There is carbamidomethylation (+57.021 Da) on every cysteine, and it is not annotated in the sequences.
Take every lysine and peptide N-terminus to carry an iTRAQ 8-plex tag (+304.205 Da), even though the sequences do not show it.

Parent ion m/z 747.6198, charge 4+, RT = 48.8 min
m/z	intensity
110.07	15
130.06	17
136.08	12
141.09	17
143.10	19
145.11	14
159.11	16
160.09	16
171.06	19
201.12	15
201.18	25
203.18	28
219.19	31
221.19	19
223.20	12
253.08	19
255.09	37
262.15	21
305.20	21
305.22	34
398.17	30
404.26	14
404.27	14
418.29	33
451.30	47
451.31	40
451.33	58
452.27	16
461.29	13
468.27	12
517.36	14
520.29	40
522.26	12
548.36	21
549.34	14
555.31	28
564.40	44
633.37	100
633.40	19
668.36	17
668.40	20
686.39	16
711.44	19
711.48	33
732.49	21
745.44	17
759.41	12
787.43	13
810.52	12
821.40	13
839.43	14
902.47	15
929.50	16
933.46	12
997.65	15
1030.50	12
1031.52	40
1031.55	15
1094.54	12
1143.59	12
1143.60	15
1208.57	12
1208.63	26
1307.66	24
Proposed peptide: SYLFNIMDTPGHVNFSDEVTAGLR
How sure: 90%
Also possible: none in contention
Calculated mass: 2986.4802 Da
Mass error: -10.1 ppm
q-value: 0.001
Source protein: 116 kDa U5 small nuclear ribonucleoprotein component (Eftud2, O08810)
Protein's organism: Mus musculus
Measured neutral mass: 2986.450 Da
Residues whose order the peaks leave open: S1-Y2, F4-N5, I6-H12, F15-R24
Annotated peaks:
110.07	15	none
130.06	17	none
136.08	12	Imm-Y
141.09	17	none
143.10	19	none
145.11	14	none
159.11	16	none
160.09	16	none
171.06	19	none
201.12	15	none
201.18	25	none
203.18	28	none
219.19	31	none
221.19	19	none
223.20	12	none
253.08	19	none
255.09	37	none
262.15	21	none
305.20	21	none
305.22	34	none
398.17	30	none
404.26	14	none
404.27	14	none
418.29	33	none
451.30	47	none
451.31	40	none
451.33	58	none
452.27	16	none
461.29	13	none
468.27	12	none
517.36	14	none
520.29	40	none
522.26	12	none
548.36	21	none
549.34	14	none
555.31	28	b2
564.40	44	none
633.37	100	none
633.40	19	none
668.36	17	none
668.40	20	b3
686.39	16	none
711.44	19	none
711.48	33	none
732.49	21	none
745.44	17	none
759.41	12	none
787.43	13	none
810.52	12	none
821.40	13	none
839.43	14	none
902.47	15	none
929.50	16	b5
933.46	12	none
997.65	15	none
1030.50	12	none
1031.52	40	none
1031.55	15	none
1094.54	12	y10
1143.59	12	none
1143.60	15	none
1208.57	12	y11
1208.63	26	none
1307.66	24	y12

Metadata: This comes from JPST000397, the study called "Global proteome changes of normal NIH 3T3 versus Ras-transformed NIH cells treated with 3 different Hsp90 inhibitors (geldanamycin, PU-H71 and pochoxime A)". The biological material was derived from Mus musculus. Recorded for this sample: material: cultured fibroblast cells; time: 24 h treatment; medium: DMEM with 10% fetal bovine serum; mixed in run: normal NIH-3T3 and Ras-transformed NIH-3T3 cells treated with vehicle (DMSO), geldanamycin, PU-H71 or pochoxime A. The digesting enzyme was trypsin. Instrument = TripleTOF 5600.